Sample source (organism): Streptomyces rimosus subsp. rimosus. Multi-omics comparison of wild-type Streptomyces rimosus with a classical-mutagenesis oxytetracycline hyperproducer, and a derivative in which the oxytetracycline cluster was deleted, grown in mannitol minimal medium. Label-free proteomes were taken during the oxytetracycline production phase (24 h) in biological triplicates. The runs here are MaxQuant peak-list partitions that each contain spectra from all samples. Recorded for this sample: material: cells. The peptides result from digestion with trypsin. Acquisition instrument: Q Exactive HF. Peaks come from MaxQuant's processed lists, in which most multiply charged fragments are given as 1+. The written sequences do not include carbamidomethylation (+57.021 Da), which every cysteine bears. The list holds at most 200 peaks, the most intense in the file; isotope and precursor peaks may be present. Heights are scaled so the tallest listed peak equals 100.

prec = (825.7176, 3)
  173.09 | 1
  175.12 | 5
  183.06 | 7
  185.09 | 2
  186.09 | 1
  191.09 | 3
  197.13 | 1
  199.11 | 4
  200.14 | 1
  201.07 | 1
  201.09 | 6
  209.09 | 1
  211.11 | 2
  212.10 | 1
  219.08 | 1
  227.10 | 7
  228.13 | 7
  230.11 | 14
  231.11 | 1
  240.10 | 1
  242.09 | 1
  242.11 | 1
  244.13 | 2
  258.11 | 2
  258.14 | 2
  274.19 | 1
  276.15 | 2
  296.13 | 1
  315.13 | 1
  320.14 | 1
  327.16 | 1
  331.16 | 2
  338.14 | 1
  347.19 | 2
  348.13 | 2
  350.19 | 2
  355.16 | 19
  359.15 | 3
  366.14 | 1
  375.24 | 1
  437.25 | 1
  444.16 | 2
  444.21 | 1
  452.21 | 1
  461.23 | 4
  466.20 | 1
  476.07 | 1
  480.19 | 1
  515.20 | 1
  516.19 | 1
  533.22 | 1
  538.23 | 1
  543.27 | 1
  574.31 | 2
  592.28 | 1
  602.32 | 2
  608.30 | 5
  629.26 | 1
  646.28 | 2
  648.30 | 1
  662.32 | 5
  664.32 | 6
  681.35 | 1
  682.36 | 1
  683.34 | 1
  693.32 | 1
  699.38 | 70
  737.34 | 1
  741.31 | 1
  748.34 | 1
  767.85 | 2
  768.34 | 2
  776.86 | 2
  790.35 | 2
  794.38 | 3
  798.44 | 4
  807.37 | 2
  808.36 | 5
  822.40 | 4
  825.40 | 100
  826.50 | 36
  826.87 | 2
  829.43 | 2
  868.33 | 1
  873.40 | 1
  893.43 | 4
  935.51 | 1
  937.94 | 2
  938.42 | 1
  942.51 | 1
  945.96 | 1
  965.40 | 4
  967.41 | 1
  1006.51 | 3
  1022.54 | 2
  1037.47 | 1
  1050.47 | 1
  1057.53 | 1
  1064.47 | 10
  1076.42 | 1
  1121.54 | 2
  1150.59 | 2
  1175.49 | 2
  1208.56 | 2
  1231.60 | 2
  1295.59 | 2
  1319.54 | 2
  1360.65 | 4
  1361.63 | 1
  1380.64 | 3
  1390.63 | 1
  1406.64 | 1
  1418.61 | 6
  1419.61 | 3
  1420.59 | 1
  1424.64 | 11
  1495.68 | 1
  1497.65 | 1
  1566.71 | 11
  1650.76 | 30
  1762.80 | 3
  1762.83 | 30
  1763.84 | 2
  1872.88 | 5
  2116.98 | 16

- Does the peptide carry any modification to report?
  None to report.

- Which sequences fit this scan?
  SAAEPEQPVADDDQSHVPPQTTR
Conf.: 99%
Competing matches: none found

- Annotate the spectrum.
  173.09 AE-CO internal, 175.12 y1, 197.13 PV internal, 199.11 EP-CO internal, 201.09 AE internal, 209.09 EP-H2O internal, 212.10 b3-H2O, 227.10 EP internal, 230.11 b3, 240.10 EQ-H2O internal, 258.11 EQ internal, 327.16 PQT internal, 331.16 a4, 350.19 y6++, 355.16 PEQ internal, 359.15 b4, 602.32 y5, 682.36 y6-NH3, 699.38 y6, 748.34 y13++, 798.44 y7, 873.40 y16-NH3++, 935.51 y8, 945.96 y17++, 1022.54 y9, 1050.47 y19-NH3++, 1150.59 y10, 1380.64 y12, 1495.68 y13, 1566.71 y14, 1762.83 y16, 1763.84 y16 iso1, 1872.88 y17-H2O, 2116.98 y19

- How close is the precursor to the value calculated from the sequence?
  m/z calculated: 825.7176. Resulting error: 0.0 ppm.

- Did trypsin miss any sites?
  No missed cleavages.

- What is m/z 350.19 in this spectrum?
  mz=350.19; ion=y6++; description=the last 6 residues (PPQTTR), charge 2+